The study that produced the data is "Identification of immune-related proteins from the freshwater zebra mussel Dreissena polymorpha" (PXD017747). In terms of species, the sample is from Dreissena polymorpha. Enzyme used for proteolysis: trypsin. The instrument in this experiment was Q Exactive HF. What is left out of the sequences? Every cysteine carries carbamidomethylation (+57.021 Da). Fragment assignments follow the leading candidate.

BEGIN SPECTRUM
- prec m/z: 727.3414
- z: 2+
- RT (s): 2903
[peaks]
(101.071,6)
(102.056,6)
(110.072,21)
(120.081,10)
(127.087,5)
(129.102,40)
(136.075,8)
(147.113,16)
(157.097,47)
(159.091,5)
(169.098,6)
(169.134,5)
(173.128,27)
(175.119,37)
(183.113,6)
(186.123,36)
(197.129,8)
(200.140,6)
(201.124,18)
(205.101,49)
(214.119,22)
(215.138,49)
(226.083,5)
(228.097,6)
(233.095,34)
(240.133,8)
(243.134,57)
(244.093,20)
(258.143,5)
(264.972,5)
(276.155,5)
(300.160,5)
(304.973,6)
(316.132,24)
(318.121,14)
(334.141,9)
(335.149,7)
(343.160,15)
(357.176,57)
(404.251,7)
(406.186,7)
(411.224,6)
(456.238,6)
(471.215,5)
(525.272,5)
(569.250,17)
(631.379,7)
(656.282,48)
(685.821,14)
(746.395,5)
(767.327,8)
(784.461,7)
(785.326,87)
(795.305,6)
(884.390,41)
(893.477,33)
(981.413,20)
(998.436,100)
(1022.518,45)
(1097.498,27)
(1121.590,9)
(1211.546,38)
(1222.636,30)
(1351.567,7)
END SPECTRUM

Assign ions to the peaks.
175.119 is y1+, 335.149 is y2+, 406.186 is y3+, 569.250 is y4+, 656.282 is y5+, 785.326 is y6+, 884.390 is y7+, 998.436 is y8+, 1097.498 is y9+, 1211.546 is y10+, 243.134 is b2+, 357.176 is b3+, 318.121 is y2-NH3+, 981.413 is y8-NH3+, 215.138 is a2+, 186.123 is NV-CO internal, 214.119 is NV internal, 226.083 is EN-H2O internal, 244.093 is EN internal, 343.160 is ENV internal, 102.056 is E immonium, 136.075 is Y immonium

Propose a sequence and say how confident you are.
{"IENVNVESYACR": 0.99}